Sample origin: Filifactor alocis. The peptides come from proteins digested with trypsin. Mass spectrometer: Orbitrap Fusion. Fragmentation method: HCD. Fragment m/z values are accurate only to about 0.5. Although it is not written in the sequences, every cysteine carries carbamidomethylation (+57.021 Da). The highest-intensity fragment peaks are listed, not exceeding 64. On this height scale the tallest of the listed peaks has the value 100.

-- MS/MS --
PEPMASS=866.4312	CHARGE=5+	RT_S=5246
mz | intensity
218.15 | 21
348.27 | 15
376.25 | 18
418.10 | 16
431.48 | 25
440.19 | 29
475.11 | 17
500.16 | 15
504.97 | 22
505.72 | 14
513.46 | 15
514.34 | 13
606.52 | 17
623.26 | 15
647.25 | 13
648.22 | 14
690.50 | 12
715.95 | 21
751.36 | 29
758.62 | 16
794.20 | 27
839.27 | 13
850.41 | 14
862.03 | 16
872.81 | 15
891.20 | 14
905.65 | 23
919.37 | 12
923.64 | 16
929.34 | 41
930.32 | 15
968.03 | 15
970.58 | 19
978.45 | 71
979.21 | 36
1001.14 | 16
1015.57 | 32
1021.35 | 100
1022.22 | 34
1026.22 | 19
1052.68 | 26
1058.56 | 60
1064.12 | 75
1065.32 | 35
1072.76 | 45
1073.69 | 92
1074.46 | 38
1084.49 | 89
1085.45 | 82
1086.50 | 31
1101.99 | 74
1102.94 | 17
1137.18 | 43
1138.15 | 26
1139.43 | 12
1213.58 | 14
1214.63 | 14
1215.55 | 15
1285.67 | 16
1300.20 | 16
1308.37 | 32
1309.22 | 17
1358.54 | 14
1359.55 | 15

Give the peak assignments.
218.15: y2
418.10: y4
968.03: y17++
1072.76: y19++
715.95: y19+++
1137.18: y20++
758.62: y20+++
1308.37: y23++
872.81: y23+++
929.34: y25+++
978.45: y26+++
1021.35: y27+++
1101.99: y29+++
623.26: b5
751.36: b6
376.25: b6++
440.19: b7++
1139.43: b9
905.65: y24+++ or b15-H2O++
1064.12: y28+++ or y19-H2O++

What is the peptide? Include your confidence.
QHILMQQM[Oxidation]LQEFAVNEVKPLAADVDEEERFPEETVAK, probability 0.98

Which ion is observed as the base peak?
m/z 1021.35 represents y27+++, namely the last 27 residues (EFAVNEVKPLAADVDEEERFPEETVAK), charge 3+.

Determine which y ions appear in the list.
y2, y4, y17, y19, y20, y23, y25, y26, y27 and y29.

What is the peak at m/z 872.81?
The peak at m/z 872.81 belongs to y23+++, i.e. the last 23 residues (NEVKPLAADVDEEERFPEETVAK), charge 3+.

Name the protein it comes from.
Acyl-CoA dehydrogenase, C-terminal domain protein (HMPREF0389_00744, D6GPX1), residues 8 to 44.